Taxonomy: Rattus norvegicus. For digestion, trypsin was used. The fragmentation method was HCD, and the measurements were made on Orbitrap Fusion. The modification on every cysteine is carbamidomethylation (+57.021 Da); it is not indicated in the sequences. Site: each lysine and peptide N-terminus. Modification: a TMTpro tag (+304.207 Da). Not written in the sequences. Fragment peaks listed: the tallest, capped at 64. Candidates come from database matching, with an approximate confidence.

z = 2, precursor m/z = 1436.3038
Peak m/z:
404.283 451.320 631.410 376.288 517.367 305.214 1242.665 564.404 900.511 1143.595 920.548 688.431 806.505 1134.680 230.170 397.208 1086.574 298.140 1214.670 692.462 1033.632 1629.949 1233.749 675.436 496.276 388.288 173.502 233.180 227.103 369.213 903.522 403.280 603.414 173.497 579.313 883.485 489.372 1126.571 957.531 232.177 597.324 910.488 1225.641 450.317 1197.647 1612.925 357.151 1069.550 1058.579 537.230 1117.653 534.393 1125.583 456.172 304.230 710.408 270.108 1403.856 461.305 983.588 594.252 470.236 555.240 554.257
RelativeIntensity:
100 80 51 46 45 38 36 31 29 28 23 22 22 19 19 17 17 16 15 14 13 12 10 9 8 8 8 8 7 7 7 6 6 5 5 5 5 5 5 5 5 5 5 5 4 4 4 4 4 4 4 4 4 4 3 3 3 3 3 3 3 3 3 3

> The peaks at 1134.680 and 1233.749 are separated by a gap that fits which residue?
A gap of 99.069 fits valine (V), residue mass 99.068.

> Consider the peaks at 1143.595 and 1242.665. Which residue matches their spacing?
Taking the difference yields 99.070, in agreement with valine (V), residue mass 99.068.

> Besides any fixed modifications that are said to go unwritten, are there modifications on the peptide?
No reportable modification.

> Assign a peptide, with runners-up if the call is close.
VLNGPDGEGVPEAVVTLNNQIK [confident]

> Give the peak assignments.
227.103 PE internal | 270.108 GPD internal | 298.140 PEA internal | 305.214 intact tag | 357.151 NNQ internal | 376.288 a1 | 397.208 VPEA internal | 404.283 b1 | 451.320 y1 | 456.172 PDGEG internal | 470.236 LNNQ internal | 489.372 a2 | 496.276 PEAVV internal | 517.367 b2 | 555.240 PDGEGV internal | 564.404 y2 | 597.324 PEAVVT internal | 603.414 a3 | 631.410 b3 | 675.436 y3-NH3 | 688.431 b4 | 692.462 y3 | 806.505 y4 | 883.485 b6-NH3 | 900.511 b6 | 903.522 y5-NH3 | 920.548 y5 | 957.531 b7 | 1033.632 y6 | 1058.579 a8 | 1069.550 b8-NH3 | 1086.574 b8 | 1117.653 y7-NH3 | 1125.583 b9-H2O | 1126.571 b9-NH3 | 1134.680 y7 | 1143.595 b9 | 1214.670 a10 | 1225.641 b10-NH3 | 1233.749 y8 | 1242.665 b10 | 1403.856 y10 | 1612.925 y12-NH3 | 1629.949 y12

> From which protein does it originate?
Nodal modulator 1 (Nomo1, D3ZSA9), residues 327 to 348.

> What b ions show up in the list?
b1, b2, b3, b4, b6, b7, b8, b9 and b10.

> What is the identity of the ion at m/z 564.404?
m/z 564.404 corresponds to y2, i.e. the last 2 residues (IK), charge 1+.